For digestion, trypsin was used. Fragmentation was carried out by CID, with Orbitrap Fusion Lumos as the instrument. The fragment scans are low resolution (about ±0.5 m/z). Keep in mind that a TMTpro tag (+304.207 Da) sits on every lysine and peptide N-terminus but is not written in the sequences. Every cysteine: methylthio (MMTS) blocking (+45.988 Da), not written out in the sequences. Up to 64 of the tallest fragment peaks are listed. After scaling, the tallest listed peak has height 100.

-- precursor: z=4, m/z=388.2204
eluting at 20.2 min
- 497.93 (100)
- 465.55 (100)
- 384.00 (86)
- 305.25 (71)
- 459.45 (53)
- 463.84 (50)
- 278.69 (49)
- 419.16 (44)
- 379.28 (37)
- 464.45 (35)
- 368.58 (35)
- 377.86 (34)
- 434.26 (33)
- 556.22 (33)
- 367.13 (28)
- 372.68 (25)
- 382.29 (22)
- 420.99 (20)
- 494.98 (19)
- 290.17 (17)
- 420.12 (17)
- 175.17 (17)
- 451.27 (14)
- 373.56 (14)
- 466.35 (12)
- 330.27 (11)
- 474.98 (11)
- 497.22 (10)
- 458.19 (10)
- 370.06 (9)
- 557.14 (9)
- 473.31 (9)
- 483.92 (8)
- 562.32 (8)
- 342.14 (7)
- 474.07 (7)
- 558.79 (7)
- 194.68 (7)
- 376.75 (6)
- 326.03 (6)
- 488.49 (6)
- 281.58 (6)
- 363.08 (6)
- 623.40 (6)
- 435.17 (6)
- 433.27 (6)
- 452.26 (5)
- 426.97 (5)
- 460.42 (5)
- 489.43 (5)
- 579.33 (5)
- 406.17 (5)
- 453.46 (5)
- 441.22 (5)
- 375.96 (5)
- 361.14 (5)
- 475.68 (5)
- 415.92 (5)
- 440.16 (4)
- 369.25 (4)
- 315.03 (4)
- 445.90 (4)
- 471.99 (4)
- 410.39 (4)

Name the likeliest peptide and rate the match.
1) EQKHEDR [very strong, 99%]

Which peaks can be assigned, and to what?
y1 +R (175.17); y2 +D (290.17); y3 +E (419.16); y4 +H (556.22); y4(2+) (278.69); y5(2+) +K (494.98); y5(3+) (330.27); y6(2+) +Q (558.79); b1 +E (434.26); b2 +Q (562.32); b3(2+) +K (497.93); b6(3+) +HED (459.45); parent-H2O(4+) (384.00); y3+i (420.12); b1+i (435.17); y4+i (557.14)

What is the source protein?
TATA element modulatory factor (TMF1, P82094), residues 231 to 237.